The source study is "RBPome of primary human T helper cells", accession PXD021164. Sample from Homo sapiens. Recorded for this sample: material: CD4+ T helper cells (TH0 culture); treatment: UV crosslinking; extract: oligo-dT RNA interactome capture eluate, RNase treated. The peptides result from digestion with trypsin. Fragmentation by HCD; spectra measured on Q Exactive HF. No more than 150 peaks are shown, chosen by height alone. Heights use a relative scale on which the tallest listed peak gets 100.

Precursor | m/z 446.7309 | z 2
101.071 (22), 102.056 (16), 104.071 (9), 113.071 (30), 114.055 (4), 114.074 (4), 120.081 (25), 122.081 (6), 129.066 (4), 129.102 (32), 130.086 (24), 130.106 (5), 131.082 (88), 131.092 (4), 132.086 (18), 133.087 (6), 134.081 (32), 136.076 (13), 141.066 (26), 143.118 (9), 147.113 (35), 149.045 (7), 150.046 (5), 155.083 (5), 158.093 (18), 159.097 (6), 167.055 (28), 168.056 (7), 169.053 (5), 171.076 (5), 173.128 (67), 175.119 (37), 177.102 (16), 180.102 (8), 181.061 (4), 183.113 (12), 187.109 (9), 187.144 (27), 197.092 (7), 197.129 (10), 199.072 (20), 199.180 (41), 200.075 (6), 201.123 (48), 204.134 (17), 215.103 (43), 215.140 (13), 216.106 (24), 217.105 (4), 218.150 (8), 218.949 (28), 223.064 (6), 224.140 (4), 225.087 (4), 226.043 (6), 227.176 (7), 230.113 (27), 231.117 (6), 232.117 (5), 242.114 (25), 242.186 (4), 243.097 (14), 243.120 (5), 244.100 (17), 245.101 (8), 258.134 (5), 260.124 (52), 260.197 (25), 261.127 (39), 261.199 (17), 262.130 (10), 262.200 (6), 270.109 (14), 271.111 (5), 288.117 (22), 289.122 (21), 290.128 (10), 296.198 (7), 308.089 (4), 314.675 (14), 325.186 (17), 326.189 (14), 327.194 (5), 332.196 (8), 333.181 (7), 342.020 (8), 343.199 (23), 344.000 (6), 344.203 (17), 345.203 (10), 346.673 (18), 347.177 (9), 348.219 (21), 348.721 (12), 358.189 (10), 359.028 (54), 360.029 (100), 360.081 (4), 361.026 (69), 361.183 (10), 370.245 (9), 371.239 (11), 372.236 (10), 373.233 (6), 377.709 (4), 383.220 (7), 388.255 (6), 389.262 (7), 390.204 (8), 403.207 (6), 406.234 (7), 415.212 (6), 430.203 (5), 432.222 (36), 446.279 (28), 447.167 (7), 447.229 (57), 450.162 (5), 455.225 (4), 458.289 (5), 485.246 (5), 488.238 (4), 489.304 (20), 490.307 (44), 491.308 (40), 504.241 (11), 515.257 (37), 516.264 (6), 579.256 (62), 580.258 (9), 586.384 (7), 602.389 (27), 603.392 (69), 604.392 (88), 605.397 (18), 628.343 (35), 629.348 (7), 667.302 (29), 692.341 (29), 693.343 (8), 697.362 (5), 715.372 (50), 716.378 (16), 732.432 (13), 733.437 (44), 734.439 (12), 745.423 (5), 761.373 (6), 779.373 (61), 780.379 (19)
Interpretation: ISIM[Oxidation]AE[Carbamidomethyl]R [0.90]
Modified residues: oxidation on M4 and carbamidomethylation on E6 | Monoisotopic mass: 891.4484 Da | Explained intensity: 22% | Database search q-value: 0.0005 | Source protein: Leucine-rich PPR motif-containing protein, mitochondrial (LRPPRC, P42704) | Protein positions: 1237-1243 | Stretches of unproven order: none
Fragment matches: 158.093 = y1-NH3 | 159.097 = y1-NH3+i | 173.128 = a2 | 175.119 = y1 | 183.113 = b2-H2O | 201.123 = b2 | 296.198 = b3-H2O | 314.675 = y5-CH4SO^2 | 346.673 = y5^2 | 347.177 = y5^2+i | 361.183 = y2 | 432.222 = y3 | 515.257 = y4-CH4SO | 516.264 = y4-CH4SO+i | 579.256 = y4 | 580.258 = y4+i | 628.343 = y5-CH4SO | 629.348 = y5-CH4SO+i | 692.341 = y5 | 693.343 = y5+i | 715.372 = y6-CH4SO | 716.378 = y6-CH4SO+i | 779.373 = y6 | 780.379 = y6+i